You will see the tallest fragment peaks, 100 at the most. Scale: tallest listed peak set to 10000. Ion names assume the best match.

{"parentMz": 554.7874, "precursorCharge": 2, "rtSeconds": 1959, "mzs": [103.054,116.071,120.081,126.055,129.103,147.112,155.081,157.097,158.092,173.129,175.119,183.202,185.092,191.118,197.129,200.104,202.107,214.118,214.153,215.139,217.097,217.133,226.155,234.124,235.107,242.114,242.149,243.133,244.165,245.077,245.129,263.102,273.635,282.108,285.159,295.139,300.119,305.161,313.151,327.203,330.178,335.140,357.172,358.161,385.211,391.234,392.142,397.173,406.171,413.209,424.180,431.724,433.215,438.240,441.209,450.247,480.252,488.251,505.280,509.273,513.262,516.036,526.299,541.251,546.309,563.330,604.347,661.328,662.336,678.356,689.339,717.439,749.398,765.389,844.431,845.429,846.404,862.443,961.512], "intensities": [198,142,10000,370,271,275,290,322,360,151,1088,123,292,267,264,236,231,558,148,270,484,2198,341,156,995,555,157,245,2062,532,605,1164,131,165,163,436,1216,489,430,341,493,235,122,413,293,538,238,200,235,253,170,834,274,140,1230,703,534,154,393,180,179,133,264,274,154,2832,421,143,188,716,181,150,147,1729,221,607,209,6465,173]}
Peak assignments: imm. F at 120.08, y1-H2O at 129.10, y1 at 147.11, y2-H2O at 226.16, a2 at 235.11, y2 at 244.17, b2 at 263.10, internal IVN at 327.20, internal DEI at 358.16, y3 at 391.23, b3 at 392.14, y4-NH3 at 488.25, y4 at 505.28, y5 at 604.35, y6 at 717.44, y8 at 961.51
Candidate: FDEIVNFPK
Confidence: almost certain
Other possibilities: none in contention
Modified residues: none
Elemental formula: C53H77N11O15
Error: +0.2 ppm
Matched intensity: 35%
Bond coverage: 8 of 8
Precursor neutral mass: 1107.560 Da
Order not fixed by the main ion series: none

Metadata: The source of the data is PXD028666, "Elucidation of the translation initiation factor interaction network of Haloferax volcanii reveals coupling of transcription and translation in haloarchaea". Taxon: Haloferax volcanii. The sample: material: cytoplasmic extract, nickel affinity eluate; extract: His6-tag co-affinity isolation, tryptic digest. For digestion, trypsin was used. Instrument: LTQ Orbitrap Velos (fragmentation by HCD).